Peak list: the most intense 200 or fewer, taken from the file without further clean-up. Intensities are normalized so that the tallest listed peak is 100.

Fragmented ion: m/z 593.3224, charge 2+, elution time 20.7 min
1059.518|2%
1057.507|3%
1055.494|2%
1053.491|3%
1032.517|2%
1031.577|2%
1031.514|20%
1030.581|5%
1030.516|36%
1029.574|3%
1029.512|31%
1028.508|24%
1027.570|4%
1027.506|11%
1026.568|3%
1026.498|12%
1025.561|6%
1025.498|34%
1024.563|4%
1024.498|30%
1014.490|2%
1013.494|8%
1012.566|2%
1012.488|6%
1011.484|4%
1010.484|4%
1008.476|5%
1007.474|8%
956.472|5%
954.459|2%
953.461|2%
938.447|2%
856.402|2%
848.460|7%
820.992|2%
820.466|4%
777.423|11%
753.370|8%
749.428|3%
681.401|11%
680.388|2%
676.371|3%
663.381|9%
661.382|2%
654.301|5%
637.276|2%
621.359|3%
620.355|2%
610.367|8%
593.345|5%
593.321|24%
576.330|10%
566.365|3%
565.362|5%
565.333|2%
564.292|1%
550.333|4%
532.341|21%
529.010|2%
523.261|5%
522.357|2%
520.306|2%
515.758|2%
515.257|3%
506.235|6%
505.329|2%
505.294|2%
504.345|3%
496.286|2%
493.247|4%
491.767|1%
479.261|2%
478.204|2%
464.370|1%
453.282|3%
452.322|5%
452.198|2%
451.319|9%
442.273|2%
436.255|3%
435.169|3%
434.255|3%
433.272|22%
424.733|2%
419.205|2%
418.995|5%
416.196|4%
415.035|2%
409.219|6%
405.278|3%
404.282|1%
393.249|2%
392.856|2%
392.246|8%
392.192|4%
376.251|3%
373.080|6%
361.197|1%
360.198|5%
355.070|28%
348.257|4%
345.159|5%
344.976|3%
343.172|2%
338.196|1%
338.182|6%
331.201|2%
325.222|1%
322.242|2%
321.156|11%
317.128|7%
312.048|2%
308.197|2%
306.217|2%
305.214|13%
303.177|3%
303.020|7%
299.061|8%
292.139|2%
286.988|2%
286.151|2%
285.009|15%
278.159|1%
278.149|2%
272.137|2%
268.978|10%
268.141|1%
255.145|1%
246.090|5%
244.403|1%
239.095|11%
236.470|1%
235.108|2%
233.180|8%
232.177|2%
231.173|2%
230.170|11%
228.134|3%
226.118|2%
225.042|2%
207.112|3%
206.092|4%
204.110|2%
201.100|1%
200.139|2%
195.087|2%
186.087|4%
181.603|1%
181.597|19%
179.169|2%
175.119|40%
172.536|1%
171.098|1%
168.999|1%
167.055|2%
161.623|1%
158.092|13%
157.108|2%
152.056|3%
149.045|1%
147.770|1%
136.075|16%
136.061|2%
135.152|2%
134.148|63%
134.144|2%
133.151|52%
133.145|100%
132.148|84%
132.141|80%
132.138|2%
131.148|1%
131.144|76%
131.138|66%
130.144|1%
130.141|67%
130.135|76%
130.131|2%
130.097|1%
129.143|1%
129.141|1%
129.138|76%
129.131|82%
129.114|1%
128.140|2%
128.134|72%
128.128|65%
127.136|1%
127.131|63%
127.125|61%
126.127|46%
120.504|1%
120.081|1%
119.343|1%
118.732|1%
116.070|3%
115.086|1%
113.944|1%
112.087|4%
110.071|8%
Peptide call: [TMTpro]-QVMNAYR (0.99)
Chemical formula: C45[13C]7H85N13[15N]2O14S; Theoretical neutral mass: 1184.6297 Da; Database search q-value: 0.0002; Protein: BOS complex subunit NCLN (Ncln, Q8VCM8); Protein positions: 512-518; Organism: Mus musculus; Order not fixed by the main ion series: none
Fragment matches:
- 112.087: R-NH3 immonium
- 126.127: reporter ion
- 127.125: reporter ion
- 127.131: reporter ion
- 127.136: reporter ion
- 128.128: reporter ion
- 128.134: reporter ion
- 128.140: reporter ion
- 129.114: R immonium
- 129.131: reporter ion
- 129.138: reporter ion
- 129.141: reporter ion
- 129.143: reporter ion
- 130.131: reporter ion
- 130.135: reporter ion
- 130.141: reporter ion
- 130.144: reporter ion
- 131.138: reporter ion
- 131.144: reporter ion
- 131.148: reporter ion
- 132.138: reporter ion
- 132.141: reporter ion
- 132.148: reporter ion
- 133.145: reporter ion
- 133.151: reporter ion
- 134.144: reporter ion
- 134.148: reporter ion
- 135.152: reporter ion
- 136.075: Y immonium
- 157.108: y1-H2O
- 158.092: y1-NH3
- 175.119: y1
- 305.214: tag ion
- 306.217: tag ion isotope
- 317.128: int MNA
- 321.156: y2-NH3
- 338.182: y2
- 345.159: int VMN
- 392.192: y3-NH3
- 405.278: a1
- 409.219: y3
- 416.196: int VMNA
- 433.272: b1
- 504.345: a2
- 506.235: y4-NH3
- 523.261: y4
- 532.341: b2
- 593.321: p²⁺
- 637.276: y5-NH3
- 654.301: y5
- 663.381: b3
- 749.428: a4
- 753.370: y6
- 777.423: b4
- 820.466: a5
- 848.460: b5

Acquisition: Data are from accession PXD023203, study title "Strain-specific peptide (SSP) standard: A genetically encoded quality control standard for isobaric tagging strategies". Source organism: Mus musculus. Conditions of this sample: material: liver; mixed channels: liver from 8 mouse strains (129S1/SvImJ, A/J, C57BL/6J, CAST/EiJ, NOD/ShiLtJ, NZO/HlLtJ, PWK/PhJ, WSB/EiJ). The peptides come from proteins digested with trypsin. Acquisition: HCD on Orbitrap Eclipse.